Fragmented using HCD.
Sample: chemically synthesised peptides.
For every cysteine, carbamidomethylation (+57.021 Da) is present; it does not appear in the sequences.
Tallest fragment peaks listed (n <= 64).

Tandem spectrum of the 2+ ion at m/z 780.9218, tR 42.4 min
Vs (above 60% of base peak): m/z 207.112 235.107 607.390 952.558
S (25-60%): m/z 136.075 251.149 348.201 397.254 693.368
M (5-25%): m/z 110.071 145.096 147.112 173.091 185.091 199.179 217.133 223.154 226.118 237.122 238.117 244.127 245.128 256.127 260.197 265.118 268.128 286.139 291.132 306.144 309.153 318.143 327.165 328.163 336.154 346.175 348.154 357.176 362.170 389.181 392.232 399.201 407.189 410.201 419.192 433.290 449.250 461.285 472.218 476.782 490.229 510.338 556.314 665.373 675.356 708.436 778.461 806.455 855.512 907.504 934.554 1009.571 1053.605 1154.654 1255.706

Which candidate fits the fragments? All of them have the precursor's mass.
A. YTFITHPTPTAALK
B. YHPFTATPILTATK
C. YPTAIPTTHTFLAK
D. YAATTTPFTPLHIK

Answer: D
For the b and y ions, the match counts are 3 for A, 1 for B, 2 for C and 15 for D.

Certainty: high, 99%
Fragment matches: 110.071 [H immonium] | 136.075 [Y immonium] | 145.096 [internal-AT-CO] | 147.112 [y1] | 173.091 [internal-AT] | 207.112 [a2] | 217.133 [internal-PF-CO] | 223.154 [internal-LH-CO] | 226.118 [internal-AAT-H2O] | 235.107 [b2] | 244.127 [internal-AAT] | 245.128 [internal-PF] | 251.149 [internal-LH] | 260.197 [y2] | 306.144 [b3] | 328.163 [internal-TPF-H2O] | 346.175 [internal-TPF] | 348.201 [internal-PLH] | 389.181 [b4-H2O] | 397.254 [y3] | 407.189 [b4] | 449.250 [internal-TPLH] | 461.285 [internal-PLHI] | 476.782 [y8++] | 490.229 [b5-H2O] | 510.338 [y4] | 556.314 [internal-PFTPL] | 607.390 [y5] | 693.368 [internal-PFTPLH] | 708.436 [y6] | 855.512 [y7] | 934.554 [y8-H2O] | 952.558 [y8] | 1053.605 [y9] | 1154.654 [y10] | 1255.706 [y11]